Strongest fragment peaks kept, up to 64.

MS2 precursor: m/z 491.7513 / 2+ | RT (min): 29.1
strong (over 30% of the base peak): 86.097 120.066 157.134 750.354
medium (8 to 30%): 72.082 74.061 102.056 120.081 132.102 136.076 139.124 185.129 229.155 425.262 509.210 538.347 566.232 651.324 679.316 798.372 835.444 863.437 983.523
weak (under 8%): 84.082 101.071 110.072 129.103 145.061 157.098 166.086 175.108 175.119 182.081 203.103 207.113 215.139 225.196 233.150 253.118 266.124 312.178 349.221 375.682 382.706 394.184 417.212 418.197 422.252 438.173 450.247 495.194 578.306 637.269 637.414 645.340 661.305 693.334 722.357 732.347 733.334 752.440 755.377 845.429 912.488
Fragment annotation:
120.07	y1
233.15	y2
798.37	y8
185.13	b2
450.25	b5
578.31	b6
693.33	b7
750.35	b8
375.68	b8²⁺
863.44	b9
102.06	y1-H2O
215.14	y2-H2O
732.35	b8-H2O
733.33	b8-NH3
845.43	b9-H2O
157.13	a2
422.25	a5
722.36	a8
835.44	a9
266.12	int(HQ)
394.18	int(AGHQ)
438.17	int(GHQD)
74.06	imm(T)
86.10	imm(L/I)
101.07	imm(Q)
110.07	imm(H)
Putative peptide: ALAGHQDGIT
Estimated probability: 0.99
Formula: C41H67N13O15 | Monoisotopic mass: 981.4880 Da | Error: +0.1 ppm | Matched intensity: 64% | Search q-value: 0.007 | Observed mass: 981.488 Da | Residues the ladder does not order: A1-L2, A3-H5

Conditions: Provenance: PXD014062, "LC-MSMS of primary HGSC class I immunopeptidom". The sample is from Homo sapiens. Experimental condition: material: ovarian tumor tissue; clinical group: high-grade serous ovarian carcinoma; extract: MHC class I immunoprecipitated peptides (W6/32). The workflow contained no protease digestion step. Tandem mass spectra were obtained on Q Exactive HF.